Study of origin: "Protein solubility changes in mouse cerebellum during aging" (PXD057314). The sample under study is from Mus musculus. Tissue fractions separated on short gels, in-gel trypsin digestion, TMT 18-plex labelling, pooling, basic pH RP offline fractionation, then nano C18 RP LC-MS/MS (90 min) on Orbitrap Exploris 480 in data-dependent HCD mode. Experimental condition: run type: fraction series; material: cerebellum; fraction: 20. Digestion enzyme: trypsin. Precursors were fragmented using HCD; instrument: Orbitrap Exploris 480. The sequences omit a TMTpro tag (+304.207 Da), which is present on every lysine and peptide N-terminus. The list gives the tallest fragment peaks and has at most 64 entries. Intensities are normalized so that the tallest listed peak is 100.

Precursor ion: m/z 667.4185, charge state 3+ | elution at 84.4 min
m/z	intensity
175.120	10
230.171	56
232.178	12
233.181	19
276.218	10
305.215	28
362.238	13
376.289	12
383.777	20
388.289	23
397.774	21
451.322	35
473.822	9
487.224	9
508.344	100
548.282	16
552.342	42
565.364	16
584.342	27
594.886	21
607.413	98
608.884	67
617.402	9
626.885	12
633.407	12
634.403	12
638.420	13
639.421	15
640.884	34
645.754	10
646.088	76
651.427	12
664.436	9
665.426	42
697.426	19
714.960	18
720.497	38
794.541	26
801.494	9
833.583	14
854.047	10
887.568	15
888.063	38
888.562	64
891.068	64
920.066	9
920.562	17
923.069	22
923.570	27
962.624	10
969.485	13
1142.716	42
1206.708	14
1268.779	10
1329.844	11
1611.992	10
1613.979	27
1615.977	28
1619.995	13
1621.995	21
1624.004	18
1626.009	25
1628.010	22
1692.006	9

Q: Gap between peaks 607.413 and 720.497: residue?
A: Observed 113.084, residue mass 113.084, matched to leucine or isoleucine (L/I).

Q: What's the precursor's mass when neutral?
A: 1999.234 Da, which is the difference m/z − 1.00728 multiplied by 3.

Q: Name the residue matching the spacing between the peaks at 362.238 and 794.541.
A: The gap comes to 432.303. The residue that fits is lysine (K) with a TMTpro tag, residue mass 432.302.

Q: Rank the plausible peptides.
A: GKPM[Oxidation]ELIVGK
Match confidence: confident, 99%

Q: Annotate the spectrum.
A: 508.344 [y2], 607.413 [y3], 646.088 [precursor-64^3], 1142.716 [y8-64], 720.497 [y4], 451.322 [y1], 640.884 [b6^2], 305.215 [tag ion], 584.342 [b5^2], 794.541 [b2], 397.774 [b2^2], 1621.995 [y9-17], 697.426 [b7^2], 833.583 [y5], 1206.708 [y8], 362.238 [b1], 1329.844 [b7-64], 962.624 [y6], 487.224 [internal PM[Oxidation]EL]

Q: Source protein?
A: AH receptor-interacting protein (Aip, O08915), residues 57 to 66.

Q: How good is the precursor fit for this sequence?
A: Using the theoretical m/z of 667.4180, one obtains an error of +0.8 ppm.

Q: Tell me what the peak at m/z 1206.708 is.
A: Ion: y8. m/z: 1206.708. Corresponds to the last 8 residues (PMELIVGK), charge 1+.